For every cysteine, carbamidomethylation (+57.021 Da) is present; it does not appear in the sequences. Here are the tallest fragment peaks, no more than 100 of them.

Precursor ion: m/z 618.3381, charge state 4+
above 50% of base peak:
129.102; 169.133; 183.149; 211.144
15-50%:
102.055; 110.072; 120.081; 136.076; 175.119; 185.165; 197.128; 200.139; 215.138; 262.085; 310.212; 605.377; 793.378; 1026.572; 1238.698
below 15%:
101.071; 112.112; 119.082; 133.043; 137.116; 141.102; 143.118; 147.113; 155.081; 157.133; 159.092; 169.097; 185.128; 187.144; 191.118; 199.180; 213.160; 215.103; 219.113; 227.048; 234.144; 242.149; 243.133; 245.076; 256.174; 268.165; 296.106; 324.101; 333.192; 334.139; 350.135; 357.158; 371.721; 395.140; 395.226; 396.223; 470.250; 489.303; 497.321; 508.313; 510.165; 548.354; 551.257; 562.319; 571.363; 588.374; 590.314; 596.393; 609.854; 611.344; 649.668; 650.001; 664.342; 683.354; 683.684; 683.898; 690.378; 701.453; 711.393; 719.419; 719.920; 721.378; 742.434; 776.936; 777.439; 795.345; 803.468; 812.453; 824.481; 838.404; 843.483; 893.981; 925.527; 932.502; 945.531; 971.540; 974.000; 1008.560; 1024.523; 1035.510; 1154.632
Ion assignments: y(1) +R = 175.12, y(4) +FII = 548.35, y(5) +G = 605.38, y(6) +H = 742.43, y(6)++ = 371.72, y(7) +T = 843.48, y(8) +Q = 971.54, y(11) +PGL = 1238.70, y(12)++ +K = 683.90, y(13)++ +A = 719.42, y(14)++ +D = 776.94, y(15)++ +A = 812.45, y(16)++ +Y = 893.98, y(17)++ +C = 974.00, y(17)+++ = 649.67, y(18)++ +T = 1024.52, y(18)+++ = 683.35, b(2) +LP = 211.14, b(3) +V = 310.21, y(10)-H2O++ = 562.32, y(11)-NH3++ = 611.34, a(2) = 183.15, int. PGL = 268.17, int. YAD = 350.14, int. CYA = 395.14, int. PGLQ = 396.22, int. CYAD = 510.17, imm. Q = 101.07, imm. H = 110.07, imm. F = 120.08, imm. C(cam) = 133.04, imm. Y = 136.08, y(17)+++ 13C = 650.00, y(18)+++ 13C = 683.68, y(13)++ 13C = 719.92, y(14)++ 13C = 777.44
Proposed peptide: LPVITCYADAKPGLQTHGFIIR - very high
Modifications: only the fixed ones; Elemental formula: C113H180N30O30S; Mass error: +1.2 ppm; Matched intensity: 41%; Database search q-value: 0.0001; Residues the ladder does not order: L1-P2, P12-L14, F19-I21

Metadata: Source species: Homo sapiens. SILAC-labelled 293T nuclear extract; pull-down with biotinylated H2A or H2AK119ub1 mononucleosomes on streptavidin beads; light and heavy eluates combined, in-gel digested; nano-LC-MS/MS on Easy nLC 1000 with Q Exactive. Sample details: strain: HEK293T; material: nuclear extract pull-down; extract: mononucleosome pull-down, in-gel digest; bait: H2AK119ub1 mononucleosome and unmodified H2A mononucleosome mixed. Proteins were subjected to digestion with trypsin. Recorded with HCD fragmentation (instrument: Q Exactive).